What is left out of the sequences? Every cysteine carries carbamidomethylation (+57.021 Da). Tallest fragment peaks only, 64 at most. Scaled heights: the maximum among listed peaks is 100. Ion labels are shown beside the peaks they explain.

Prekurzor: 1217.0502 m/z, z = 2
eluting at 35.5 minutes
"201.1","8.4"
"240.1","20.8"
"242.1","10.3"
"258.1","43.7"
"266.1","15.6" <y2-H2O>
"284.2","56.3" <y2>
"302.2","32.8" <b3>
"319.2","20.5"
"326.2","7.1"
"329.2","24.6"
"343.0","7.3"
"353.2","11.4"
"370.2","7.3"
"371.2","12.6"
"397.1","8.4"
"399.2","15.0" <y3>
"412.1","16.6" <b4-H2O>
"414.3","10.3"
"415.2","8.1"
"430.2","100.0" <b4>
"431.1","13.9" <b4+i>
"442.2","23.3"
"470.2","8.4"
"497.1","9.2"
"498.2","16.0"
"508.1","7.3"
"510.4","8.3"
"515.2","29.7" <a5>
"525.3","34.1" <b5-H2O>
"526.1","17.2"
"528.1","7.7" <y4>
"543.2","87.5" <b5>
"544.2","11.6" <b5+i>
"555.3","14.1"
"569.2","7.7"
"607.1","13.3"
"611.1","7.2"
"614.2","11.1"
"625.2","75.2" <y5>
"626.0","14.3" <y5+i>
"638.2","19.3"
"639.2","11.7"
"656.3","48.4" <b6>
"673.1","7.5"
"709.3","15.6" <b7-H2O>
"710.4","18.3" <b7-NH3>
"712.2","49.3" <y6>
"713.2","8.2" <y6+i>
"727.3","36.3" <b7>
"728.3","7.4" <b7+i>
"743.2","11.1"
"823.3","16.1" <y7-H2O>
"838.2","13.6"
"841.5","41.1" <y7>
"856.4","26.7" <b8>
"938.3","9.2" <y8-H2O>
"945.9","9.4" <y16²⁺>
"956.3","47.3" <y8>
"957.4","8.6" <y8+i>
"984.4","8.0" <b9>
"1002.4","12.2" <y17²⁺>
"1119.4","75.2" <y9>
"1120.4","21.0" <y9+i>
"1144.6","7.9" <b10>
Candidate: TAEQILAEQCAVYDESPEDHK (prob. 99%)
Chemical formula: C102H157N27O40S; Calculated mass: 2432.0802 Da; Share of listed intensity explained: 71%; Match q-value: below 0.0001; Source protein: Antilisterial bacteriocin subtilosin biosynthesis protein AlbA (albA, P71011); Position in protein: 60-80; Species: Bacillus subtilis; Observed mass: 2432.086 Da; Residues the ladder does not order: T1-E3, A11-V12, H20-K21

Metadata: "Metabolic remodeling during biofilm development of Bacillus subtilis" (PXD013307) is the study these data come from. The sample comes from Bacillus subtilis subsp. subtilis NCIB 3610 = ATCC 6051 = DSM 10. Sample conditions: strain: NCIB 3610; material: pellicle biofilm cells; time: 32 h. Digestion: trypsin. Acquired with HCD fragmentation. Low-resolution MS/MS; allow 0.5 m/z on fragment masses.